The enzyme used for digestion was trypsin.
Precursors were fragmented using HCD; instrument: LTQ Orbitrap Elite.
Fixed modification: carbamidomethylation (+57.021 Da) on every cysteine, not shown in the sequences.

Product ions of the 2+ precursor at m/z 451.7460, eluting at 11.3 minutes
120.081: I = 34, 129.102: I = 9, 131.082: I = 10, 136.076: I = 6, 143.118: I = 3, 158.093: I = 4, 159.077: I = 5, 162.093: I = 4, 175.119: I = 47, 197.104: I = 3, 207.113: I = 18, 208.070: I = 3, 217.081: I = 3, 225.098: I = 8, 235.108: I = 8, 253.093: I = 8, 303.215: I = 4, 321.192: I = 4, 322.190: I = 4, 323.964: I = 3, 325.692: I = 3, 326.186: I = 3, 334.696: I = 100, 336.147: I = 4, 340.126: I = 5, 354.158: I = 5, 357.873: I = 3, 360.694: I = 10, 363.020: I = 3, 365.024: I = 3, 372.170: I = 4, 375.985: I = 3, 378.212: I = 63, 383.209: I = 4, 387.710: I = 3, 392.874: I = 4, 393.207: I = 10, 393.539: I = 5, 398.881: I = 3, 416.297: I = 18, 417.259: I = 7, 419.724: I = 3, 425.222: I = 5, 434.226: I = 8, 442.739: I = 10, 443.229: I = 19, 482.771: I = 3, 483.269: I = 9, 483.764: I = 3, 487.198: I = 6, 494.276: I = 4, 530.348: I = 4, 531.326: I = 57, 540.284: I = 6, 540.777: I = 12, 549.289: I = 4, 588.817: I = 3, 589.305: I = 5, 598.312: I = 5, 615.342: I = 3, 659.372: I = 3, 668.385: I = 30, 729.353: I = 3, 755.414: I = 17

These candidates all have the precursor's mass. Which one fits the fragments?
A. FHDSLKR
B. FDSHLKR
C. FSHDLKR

Answer: C
b and y ion matches: 6 for A, 6 for B and 11 for C.

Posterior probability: 0.99
Fragment assignments: 334.70 = y5 2+, 378.21 = y6 2+, 531.33 = y4, 175.12 = y1, 120.08 = immonium F, 668.39 = y5, 443.23 = precursor-NH3 2+, 416.30 = y3, 207.11 = a2, 755.41 = y6, 442.74 = precursor-H2O 2+, 235.11 = b2, 253.09 = int. HD, 225.10 = int. SH, 487.20 = b4, 354.16 = b3-H2O, 340.13 = int. SHD, 494.28 = int. HDLK, 158.09 = y1-NH3, 303.22 = y2, 372.17 = b3, 325.69 = y5-H2O 2+, 326.19 = y5-NH3 2+, 197.10 = int. SH-CO